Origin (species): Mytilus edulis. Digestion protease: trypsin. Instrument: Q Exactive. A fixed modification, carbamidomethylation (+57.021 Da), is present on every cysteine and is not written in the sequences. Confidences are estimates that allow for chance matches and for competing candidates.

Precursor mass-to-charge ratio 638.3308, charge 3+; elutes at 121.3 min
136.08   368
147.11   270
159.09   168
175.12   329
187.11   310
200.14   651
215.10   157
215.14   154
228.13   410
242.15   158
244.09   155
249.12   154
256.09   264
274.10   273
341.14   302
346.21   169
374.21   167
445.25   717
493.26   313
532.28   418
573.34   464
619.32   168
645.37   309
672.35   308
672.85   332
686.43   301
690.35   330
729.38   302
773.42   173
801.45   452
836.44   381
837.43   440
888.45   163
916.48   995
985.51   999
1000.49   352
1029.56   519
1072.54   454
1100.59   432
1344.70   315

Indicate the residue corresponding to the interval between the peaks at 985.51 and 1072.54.
Measured gap 87.03 versus residue mass 87.03: a match to serine (S).

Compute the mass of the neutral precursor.
It comes to 1911.971 Da, via (m/z − 1.00728) × 3.

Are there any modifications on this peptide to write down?
No modification to report.

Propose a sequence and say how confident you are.
* GDTLGALNVSPDQLWQAK - 99%

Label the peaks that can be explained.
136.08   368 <?>
147.11   270 <y1>
159.09   168 <immonium W>
175.12   329 <?>
187.11   310 <?>
200.14   651 <y2-H2O>
215.10   157 <?>
215.14   154 <?>
228.13   410 <?>
242.15   158 <internal LGA>
244.09   155 <?>
249.12   154 <?>
256.09   264 <b3-H2O>
274.10   273 <b3>
341.14   302 <internal PDQ>
346.21   169 <y3>
374.21   167 <?>
445.25   717 <?>
493.26   313 <y8++>
532.28   418 <y4>
573.34   464 <?>
619.32   168 <y17+++>
645.37   309 <y5>
672.35   308 <?>
672.85   332 <?>
686.43   301 <?>
690.35   330 <?>
729.38   302 <?>
773.42   173 <y6>
801.45   452 <?>
836.44   381 <?>
837.43   440 <?>
888.45   163 <y7>
916.48   995 <?>
985.51   999 <y8>
1000.49   352 <?>
1029.56   519 <?>
1072.54   454 <y9>
1100.59   432 <?>
1344.70   315 <?>
Probable co-eluting peptide: IKDVIDQAIDDLKAQAR (3+, m/z 638.02): y1 = 175.12 | y3 = 374.21 | y4 = 445.25 | y5 = 573.34 | y6 = 686.43 | y7 = 801.45 | y8 = 916.48 | y9 = 1029.56 | y10 = 1100.59